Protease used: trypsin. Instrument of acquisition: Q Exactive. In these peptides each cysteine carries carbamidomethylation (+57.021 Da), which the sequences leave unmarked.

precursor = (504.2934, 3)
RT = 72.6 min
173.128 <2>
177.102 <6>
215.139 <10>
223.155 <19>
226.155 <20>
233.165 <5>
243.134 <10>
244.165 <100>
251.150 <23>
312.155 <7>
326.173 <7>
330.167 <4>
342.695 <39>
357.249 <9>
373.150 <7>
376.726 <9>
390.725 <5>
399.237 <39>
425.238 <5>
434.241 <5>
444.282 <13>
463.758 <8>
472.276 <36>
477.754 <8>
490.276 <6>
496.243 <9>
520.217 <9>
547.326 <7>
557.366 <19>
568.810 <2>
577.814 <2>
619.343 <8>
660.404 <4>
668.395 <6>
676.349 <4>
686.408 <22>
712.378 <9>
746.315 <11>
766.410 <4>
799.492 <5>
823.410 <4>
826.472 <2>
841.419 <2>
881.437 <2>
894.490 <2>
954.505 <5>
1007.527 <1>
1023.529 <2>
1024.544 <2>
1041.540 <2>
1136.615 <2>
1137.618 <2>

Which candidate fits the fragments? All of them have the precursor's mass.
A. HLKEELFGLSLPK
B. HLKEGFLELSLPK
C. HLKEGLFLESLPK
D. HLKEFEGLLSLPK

Answer B: HLKEGFLELSLPK. Matched b and y ions per candidate: 8 for A, 11 for B, 6 for C and 9 for D.

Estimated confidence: confident
Annotated peaks: 244.165 is y2, 357.249 is y3, 444.282 is y4, 557.366 is y5, 686.408 is y6, 799.492 is y7, 251.150 is b2, 712.378 is b6, 954.505 is b8, 477.754 is b8²⁺, 577.814 is b10²⁺, 226.155 is y2-H2O, 668.395 is y6-H2O, 490.276 is b4-H2O, 1136.615 is b10-H2O, 568.810 is b10-H2O²⁺, 223.155 is a2, 215.139 is internal-LE-CO, 243.134 is internal-LE, 312.155 is internal-ELS-H2O, 330.167 is internal-ELS, 1137.618 is b10-H2O iso1